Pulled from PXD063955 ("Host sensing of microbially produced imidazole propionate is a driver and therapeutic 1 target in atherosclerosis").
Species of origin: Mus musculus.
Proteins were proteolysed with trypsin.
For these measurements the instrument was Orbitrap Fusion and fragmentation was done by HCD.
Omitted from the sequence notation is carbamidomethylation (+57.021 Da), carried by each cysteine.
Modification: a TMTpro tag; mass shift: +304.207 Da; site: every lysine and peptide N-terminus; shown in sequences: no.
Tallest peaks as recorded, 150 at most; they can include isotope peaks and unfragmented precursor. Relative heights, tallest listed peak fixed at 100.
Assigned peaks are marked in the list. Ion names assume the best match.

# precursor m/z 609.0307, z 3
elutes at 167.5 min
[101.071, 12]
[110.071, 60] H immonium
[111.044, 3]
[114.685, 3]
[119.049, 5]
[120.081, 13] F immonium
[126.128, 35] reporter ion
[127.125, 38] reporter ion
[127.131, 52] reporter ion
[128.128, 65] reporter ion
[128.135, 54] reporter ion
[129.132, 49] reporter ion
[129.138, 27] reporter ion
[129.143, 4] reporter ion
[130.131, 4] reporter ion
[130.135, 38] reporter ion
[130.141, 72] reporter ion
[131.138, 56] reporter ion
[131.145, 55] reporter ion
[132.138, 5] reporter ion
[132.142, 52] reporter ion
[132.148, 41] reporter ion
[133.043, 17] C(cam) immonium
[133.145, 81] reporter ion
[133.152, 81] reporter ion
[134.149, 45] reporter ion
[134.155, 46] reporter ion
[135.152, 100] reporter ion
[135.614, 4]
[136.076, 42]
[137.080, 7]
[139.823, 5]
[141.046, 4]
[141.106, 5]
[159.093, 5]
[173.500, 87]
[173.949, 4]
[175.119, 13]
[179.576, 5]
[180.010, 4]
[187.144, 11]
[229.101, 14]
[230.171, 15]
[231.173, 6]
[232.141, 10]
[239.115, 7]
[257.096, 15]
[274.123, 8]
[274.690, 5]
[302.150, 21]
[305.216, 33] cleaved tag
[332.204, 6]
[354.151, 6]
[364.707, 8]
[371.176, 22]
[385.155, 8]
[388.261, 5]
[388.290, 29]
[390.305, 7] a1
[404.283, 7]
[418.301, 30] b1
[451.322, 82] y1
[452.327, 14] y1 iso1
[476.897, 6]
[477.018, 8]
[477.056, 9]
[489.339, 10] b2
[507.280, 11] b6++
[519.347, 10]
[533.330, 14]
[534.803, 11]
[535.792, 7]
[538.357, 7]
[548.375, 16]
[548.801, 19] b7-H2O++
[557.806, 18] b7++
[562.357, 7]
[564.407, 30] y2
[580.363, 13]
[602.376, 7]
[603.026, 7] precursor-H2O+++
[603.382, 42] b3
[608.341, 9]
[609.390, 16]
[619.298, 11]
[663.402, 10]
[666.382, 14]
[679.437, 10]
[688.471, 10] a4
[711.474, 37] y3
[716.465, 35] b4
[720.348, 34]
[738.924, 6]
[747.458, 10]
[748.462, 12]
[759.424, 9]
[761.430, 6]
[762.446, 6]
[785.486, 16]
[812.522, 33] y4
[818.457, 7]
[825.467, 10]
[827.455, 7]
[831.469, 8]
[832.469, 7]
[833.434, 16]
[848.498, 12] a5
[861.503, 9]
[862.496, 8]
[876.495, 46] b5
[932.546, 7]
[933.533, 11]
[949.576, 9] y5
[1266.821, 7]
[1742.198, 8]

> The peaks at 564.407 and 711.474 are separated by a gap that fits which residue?
The spacing comes out at 147.067. That corresponds to phenylalanine (F), residue mass 147.068.

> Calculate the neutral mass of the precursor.
1824.070 Da, found by subtracting 1.00728 from the m/z and multiplying the difference by 3.

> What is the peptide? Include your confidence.
- IANLCHTFIK	0.90

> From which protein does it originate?
Translation initiation factor eIF2B subunit alpha (Eif2b1, Q99LC8), residues 111 to 120.